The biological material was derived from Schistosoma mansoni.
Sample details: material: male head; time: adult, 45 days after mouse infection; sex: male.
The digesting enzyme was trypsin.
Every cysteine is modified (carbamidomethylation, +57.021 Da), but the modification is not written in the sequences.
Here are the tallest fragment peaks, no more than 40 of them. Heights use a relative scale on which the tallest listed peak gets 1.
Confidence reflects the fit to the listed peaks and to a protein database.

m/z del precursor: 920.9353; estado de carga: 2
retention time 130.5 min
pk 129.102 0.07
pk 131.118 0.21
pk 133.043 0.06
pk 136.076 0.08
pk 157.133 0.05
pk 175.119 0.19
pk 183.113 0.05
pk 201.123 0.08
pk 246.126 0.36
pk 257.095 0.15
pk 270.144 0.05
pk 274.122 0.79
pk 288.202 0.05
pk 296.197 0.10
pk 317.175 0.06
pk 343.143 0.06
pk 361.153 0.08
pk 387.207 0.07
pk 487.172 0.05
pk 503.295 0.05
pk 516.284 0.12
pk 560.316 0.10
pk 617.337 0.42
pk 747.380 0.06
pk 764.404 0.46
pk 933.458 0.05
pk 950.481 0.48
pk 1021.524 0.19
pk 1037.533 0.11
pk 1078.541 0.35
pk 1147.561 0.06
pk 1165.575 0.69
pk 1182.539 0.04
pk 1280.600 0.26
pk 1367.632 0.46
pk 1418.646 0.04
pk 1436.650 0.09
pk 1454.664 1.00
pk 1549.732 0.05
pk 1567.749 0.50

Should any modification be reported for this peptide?
No reportable modification.

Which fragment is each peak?
175.12 -> y1, 288.20 -> y2, 503.30 -> y4, 560.32 -> y5, 617.34 -> y6, 764.40 -> y7, 950.48 -> y8, 1021.52 -> y9, 1078.54 -> y10, 1165.58 -> y11, 1280.60 -> y12, 1367.63 -> y13, 1454.66 -> y14, 1567.75 -> y15, 274.12 -> b2, 387.21 -> b3, 747.38 -> y7-NH3, 933.46 -> y8-NH3, 1147.56 -> y11-H2O, 1436.65 -> y14-H2O, 1549.73 -> y15-H2O, 246.13 -> a2, 183.11 -> internal-IS-H2O, 201.12 -> internal-IS, 343.14 -> internal-CIS-H2O, 361.15 -> internal-CIS, 133.04 -> C(cam) immonium

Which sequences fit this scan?
ICISSDSGAWFGGSQLR [near certain, 99%]

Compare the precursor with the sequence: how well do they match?
-0.7 ppm, based on a calculated m/z of 920.9360.

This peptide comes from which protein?
Putative transmembrane transport protein (G4V9Y3), residues 98 to 114.